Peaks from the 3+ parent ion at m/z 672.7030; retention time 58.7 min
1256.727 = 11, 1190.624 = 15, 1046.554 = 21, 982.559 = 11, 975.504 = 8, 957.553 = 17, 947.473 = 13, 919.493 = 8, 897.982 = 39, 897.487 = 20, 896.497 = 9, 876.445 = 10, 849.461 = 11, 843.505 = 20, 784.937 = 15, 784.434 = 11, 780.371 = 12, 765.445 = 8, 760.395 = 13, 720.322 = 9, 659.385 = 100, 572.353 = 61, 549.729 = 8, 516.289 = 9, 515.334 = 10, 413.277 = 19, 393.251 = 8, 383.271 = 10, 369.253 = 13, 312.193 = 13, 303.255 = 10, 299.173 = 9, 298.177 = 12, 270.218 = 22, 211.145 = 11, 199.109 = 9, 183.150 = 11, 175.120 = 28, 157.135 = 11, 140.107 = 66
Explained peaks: 175.12 [y1] | 515.33 [y4] | 572.35 [y5] | 659.39 [y6] | 843.51 [y7] | 957.55 [y8] | 211.15 [b2] | 312.19 [b3] | 896.50 [b9] | 393.25 [b4-18] | 183.15 [a2] | 199.11 [PT internal] | 298.18 [PTV internal] | 299.17 [NK[Propionyl] internal]
Best hit: LPTVPLSGMYNK[Propionyl]SGGK[Propionyl]VR 90%
Mods: propionylation on K12 and propionylation on K16
Calculated monoisotopic mass: 2015.0874 Da
Precursor mass error: -0.1 ppm
Explained intensity: 44%
Cleavages seen: 9 of 17
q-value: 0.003
Protein match: Ubiquitin domain-containing protein UBFD1 (UBFD1, O14562)
Location: 213-230
Protein's organism: Homo sapiens
Neutral mass: 2015.087 Da

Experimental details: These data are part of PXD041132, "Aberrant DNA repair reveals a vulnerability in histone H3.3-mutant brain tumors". Sample organism: Homo sapiens. The peptides come from proteins digested with trypsin. Instrument used: Q Exactive HF. Fragmentation used: HCD.